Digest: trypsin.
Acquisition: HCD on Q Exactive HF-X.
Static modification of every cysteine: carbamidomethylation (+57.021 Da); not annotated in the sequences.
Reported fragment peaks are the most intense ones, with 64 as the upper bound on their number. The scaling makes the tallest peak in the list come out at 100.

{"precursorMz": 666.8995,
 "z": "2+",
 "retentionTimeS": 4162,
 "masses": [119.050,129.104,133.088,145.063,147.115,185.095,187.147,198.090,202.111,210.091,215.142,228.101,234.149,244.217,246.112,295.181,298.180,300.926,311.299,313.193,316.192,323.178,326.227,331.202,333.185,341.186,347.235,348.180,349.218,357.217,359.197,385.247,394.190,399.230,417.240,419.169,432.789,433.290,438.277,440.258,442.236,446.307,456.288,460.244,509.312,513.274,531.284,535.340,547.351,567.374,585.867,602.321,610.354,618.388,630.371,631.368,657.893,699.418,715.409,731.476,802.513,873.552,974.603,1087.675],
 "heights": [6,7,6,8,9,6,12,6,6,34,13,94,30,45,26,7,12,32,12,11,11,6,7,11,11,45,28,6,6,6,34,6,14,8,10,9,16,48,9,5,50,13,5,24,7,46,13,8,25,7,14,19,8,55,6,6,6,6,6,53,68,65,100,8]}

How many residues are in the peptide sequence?
Number of residues: 13.

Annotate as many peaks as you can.
y1-H2O = 129.104, b1 = 145.063, y1 = 147.115, internal TL-CO = 187.147, internal TL = 215.142, b2-H2O = 228.101, y2 = 234.149, b2 = 246.112, internal TLT-H2O = 298.180, internal TLT = 316.192, a3 = 331.202, b3-H2O = 341.186, y3 = 347.235, internal LTAA = 357.217, b3 = 359.197, internal IATV = 385.247, b4-H2O = 442.236, y4 = 446.307, b4 = 460.244, b5-H2O = 513.274, b5 = 531.284, y11-H2O 2+ = 535.340, y5 = 547.351, y12-H2O 2+ = 585.867, b6 = 602.321, y6 = 618.388, p-H2O 2+ = 657.893, b7 = 715.409, y7 = 731.476, y8 = 802.513, y9 = 873.552, y10 = 974.603

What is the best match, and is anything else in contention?
[Carbamyl]-TTLTAAIATVLSK, probability 90%

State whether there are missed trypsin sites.
Count: 0.

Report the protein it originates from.
Elongation factor Tu (tuf, A0A2R7ZTT3, Carnobacterium divergens), residues 26 to 38 (shared; other genes: 1).

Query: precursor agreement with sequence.
Calculated m/z: 666.8903; error: +13.8 ppm.

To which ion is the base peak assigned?
m/z 974.603 is due to y10, that is, the last 10 residues (TAAIATVLSK), charge 1+.